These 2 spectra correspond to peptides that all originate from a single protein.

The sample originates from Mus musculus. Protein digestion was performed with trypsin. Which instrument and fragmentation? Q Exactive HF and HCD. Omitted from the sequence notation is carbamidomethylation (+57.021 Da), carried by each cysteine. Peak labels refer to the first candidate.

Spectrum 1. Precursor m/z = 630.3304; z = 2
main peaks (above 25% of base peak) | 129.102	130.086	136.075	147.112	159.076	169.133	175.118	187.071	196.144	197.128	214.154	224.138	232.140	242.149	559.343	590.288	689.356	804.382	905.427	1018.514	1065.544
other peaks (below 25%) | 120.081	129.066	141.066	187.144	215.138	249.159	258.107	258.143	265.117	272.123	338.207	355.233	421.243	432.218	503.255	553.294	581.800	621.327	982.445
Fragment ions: y10 (1018.514), y9 (905.427), a2 (214.154), y7 (689.356), internal LT-H2O (197.128), y6 (590.288), internal EG (187.071), y8 (804.382), b2-H2O (224.138), y1 (175.118), internal SA (159.076), y2 (232.140), b2 (242.149), b3 (355.233), internal LT (215.138), y5 (503.255), internal LT-CO (187.144), b3-NH3 (338.207), internal AEG (258.107), parent-H2O++ (621.327), internal SA-H2O (141.066), y4 (432.218), internal VSA (258.143), internal AAE (272.123), b5-H2O (553.294)
Sequence: QLLTDVSAAEGR
P(correct): 0.99

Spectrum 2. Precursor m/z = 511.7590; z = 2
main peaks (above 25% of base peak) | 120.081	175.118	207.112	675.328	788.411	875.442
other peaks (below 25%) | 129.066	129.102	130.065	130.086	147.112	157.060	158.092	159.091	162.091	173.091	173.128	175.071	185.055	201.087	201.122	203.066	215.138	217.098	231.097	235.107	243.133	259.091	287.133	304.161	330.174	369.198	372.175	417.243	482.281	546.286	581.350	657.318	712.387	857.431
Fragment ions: immonium F (120.081), y5 (675.328), y7 (875.442), y6 (788.411), a2 (207.112), y1 (175.118), y4 (546.286), y3 (417.243), b2 (235.107), internal SL-CO (173.128), internal LE-CO (215.138), internal LE (243.133), internal SL (201.122), internal EE (259.091), y5-H2O (657.318), y2-NH3 (287.133), b2-H2O (217.098), y2 (304.161), internal EE-CO (231.097), internal LEE (372.175), y1-NH3 (158.092), y7-H2O (857.431)
Sequence: FSLEEIER
P(correct): 0.99

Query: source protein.
Centriolin (Cntrl, A2AL36).